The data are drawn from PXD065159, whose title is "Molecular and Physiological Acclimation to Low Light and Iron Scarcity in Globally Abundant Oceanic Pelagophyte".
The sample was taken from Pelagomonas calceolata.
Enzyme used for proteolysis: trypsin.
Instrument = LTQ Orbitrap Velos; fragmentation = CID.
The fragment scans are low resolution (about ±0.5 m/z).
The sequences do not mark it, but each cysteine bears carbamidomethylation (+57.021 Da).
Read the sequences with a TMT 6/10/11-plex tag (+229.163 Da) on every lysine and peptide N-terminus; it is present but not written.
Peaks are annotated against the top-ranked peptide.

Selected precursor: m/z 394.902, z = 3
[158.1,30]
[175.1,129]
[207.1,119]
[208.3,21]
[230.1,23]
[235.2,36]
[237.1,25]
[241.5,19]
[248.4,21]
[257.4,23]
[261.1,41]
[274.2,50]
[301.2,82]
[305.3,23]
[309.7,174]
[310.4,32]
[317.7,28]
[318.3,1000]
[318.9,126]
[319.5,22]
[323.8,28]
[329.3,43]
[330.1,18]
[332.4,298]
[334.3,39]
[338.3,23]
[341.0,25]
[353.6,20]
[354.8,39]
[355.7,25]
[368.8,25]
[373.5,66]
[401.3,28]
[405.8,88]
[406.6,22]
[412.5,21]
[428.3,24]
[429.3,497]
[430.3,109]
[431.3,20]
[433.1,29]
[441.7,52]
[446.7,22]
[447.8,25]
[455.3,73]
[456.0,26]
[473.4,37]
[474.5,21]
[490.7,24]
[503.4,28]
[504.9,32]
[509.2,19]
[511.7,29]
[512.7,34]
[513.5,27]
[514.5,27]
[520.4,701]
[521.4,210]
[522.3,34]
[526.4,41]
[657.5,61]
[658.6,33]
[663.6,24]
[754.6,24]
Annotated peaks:
mz,ion
175.1,y1
274.2,y2
520.4,y4
657.5,y5
754.6,y6
301.2,b1
429.3,b2
526.4,b3
332.4,b4²⁺
405.8,b5²⁺
455.3,b6²⁺
504.9,b7²⁺
401.3,a2
430.3,b2 isotope
521.4,y4 isotope
658.6,y5 isotope
Potential peptides: {"AQPHFVVR": 0.99}
Elemental formula: C52[13C]4H88N15[15N]O12; Calculated mass: 1181.6872 Da; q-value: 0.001; Measured neutral mass: 1181.684 Da; Order not fixed by the main ion series: none